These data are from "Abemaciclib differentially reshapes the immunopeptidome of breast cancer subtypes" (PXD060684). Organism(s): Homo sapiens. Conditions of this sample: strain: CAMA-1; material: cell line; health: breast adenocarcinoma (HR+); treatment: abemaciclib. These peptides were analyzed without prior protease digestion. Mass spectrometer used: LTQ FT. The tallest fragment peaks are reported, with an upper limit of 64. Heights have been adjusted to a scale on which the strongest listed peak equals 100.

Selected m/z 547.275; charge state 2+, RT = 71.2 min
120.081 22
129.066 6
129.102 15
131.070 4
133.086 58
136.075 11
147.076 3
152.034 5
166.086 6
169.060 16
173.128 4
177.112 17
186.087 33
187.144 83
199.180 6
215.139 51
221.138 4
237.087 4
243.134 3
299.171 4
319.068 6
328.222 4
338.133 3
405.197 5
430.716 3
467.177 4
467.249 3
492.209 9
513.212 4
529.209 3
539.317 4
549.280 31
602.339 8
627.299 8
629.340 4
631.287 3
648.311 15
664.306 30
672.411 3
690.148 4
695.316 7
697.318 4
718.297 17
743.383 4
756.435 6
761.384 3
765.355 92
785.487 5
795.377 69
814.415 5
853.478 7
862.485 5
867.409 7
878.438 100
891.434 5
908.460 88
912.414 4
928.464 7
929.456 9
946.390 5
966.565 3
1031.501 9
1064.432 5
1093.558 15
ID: GQIFRPDNF (0.50); else GQLFRPDNF (0.50)
These differ only by I and L, which have the same mass.
Assigned peaks for the leading candidate:
| m/z | ion |
|---|---|
| 120.081 | Imm-F |
| 166.086 | y1 |
| 169.060 | b2-NH3 |
| 186.087 | b2 |
| 299.171 | b3 |
| 492.209 | y4 |
| 602.339 | b5 |
| 631.287 | y5-NH3 |
| 648.311 | y5 |
| 795.377 | y6 |
| 814.415 | b7 |
| 891.434 | y7-NH3 |
| 908.460 | y7 |
| 928.464 | b8 |